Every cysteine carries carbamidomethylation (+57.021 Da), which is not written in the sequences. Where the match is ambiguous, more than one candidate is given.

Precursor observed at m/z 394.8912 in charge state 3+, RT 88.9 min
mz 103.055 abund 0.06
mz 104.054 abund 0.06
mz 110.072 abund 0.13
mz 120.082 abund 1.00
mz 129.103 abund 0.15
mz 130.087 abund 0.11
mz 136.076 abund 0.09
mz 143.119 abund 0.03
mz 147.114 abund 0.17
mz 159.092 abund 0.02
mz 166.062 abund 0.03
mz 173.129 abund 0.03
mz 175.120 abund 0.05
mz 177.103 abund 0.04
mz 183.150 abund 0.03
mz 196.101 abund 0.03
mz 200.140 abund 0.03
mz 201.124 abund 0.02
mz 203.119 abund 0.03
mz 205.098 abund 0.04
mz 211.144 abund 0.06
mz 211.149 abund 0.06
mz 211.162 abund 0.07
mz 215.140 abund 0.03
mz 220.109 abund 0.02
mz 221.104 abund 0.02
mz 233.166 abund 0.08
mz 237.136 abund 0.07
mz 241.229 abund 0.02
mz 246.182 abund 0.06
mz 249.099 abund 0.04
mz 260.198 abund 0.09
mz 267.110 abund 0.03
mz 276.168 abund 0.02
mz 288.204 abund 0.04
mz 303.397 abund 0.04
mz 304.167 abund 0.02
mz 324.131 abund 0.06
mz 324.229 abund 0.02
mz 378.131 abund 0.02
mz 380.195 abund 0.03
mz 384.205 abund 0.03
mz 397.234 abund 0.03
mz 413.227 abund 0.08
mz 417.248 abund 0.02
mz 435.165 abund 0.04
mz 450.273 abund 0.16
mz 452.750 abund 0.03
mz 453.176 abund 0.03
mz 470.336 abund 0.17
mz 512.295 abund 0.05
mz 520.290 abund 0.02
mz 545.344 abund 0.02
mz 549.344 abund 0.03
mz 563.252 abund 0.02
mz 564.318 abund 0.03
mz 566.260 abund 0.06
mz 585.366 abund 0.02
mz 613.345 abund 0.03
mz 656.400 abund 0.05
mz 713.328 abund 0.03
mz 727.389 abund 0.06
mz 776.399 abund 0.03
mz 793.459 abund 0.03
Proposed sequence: FLEHADPLLK
Probability correct: 0.99
Alternative assignments: nothing close
Modified residues: none
Monoisotopic mass: 1181.6445 Da
Mass error: +6.2 ppm
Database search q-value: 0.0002
Protein: AFG3 like matrix AAA peptidase subunit 2, isoform A (Afg3l2, Q8T4G5)
Organism: Drosophila melanogaster
Order taken from the database: F1-E3, P7-L8
Fragment assignments:
mz 103.055 abund 0.06 "unknown"
mz 104.054 abund 0.06 "unknown"
mz 110.072 abund 0.13 "immonium H"
mz 120.082 abund 1.00 "immonium F"
mz 129.103 abund 0.15 "y1-H2O"
mz 130.087 abund 0.11 "y1-NH3"
mz 136.076 abund 0.09 "unknown"
mz 143.119 abund 0.03 "unknown"
mz 147.114 abund 0.17 "y1"
mz 159.092 abund 0.02 "unknown"
mz 166.062 abund 0.03 "unknown"
mz 173.129 abund 0.03 "unknown"
mz 175.120 abund 0.05 "unknown"
mz 177.103 abund 0.04 "unknown"
mz 183.150 abund 0.03 "internal PL-CO"
mz 196.101 abund 0.03 "unknown"
mz 200.140 abund 0.03 "unknown"
mz 201.124 abund 0.02 "unknown"
mz 203.119 abund 0.03 "unknown"
mz 205.098 abund 0.04 "unknown"
mz 211.144 abund 0.06 "internal PL"
mz 211.149 abund 0.06 "unknown"
mz 211.162 abund 0.07 "unknown"
mz 215.140 abund 0.03 "unknown"
mz 220.109 abund 0.02 "unknown"
mz 221.104 abund 0.02 "unknown"
mz 233.166 abund 0.08 "a2"
mz 237.136 abund 0.07 "unknown"
mz 241.229 abund 0.02 "unknown"
mz 246.182 abund 0.06 "unknown"
mz 249.099 abund 0.04 "internal EH-H2O"
mz 260.198 abund 0.09 "y2"
mz 267.110 abund 0.03 "internal EH"
mz 276.168 abund 0.02 "unknown"
mz 288.204 abund 0.04 "unknown"
mz 303.397 abund 0.04 "unknown"
mz 304.167 abund 0.02 "unknown"
mz 324.131 abund 0.06 "internal HAD"
mz 324.229 abund 0.02 "internal PLL"
mz 378.131 abund 0.02 "unknown"
mz 380.195 abund 0.03 "internal LEH"
mz 384.205 abund 0.03 "unknown"
mz 397.234 abund 0.03 "y7++"
mz 413.227 abund 0.08 "unknown"
mz 417.248 abund 0.02 "unknown"
mz 435.165 abund 0.04 "unknown"
mz 450.273 abund 0.16 "unknown"
mz 452.750 abund 0.03 "y8-H2O++"
mz 453.176 abund 0.03 "internal EHAD"
mz 470.336 abund 0.17 "y4"
mz 512.295 abund 0.05 "unknown"
mz 520.290 abund 0.02 "unknown"
mz 545.344 abund 0.02 "unknown"
mz 549.344 abund 0.03 "unknown"
mz 563.252 abund 0.02 "unknown"
mz 564.318 abund 0.03 "unknown"
mz 566.260 abund 0.06 "unknown"
mz 585.366 abund 0.02 "y5"
mz 613.345 abund 0.03 "unknown"
mz 656.400 abund 0.05 "y6"
mz 713.328 abund 0.03 "b6"
mz 727.389 abund 0.06 "unknown"
mz 776.399 abund 0.03 "unknown"
mz 793.459 abund 0.03 "y7"

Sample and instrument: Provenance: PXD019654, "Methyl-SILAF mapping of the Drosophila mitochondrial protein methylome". Organism: Drosophila melanogaster. The proteins were cleaved with trypsin. Fragment ions were generated by HCD.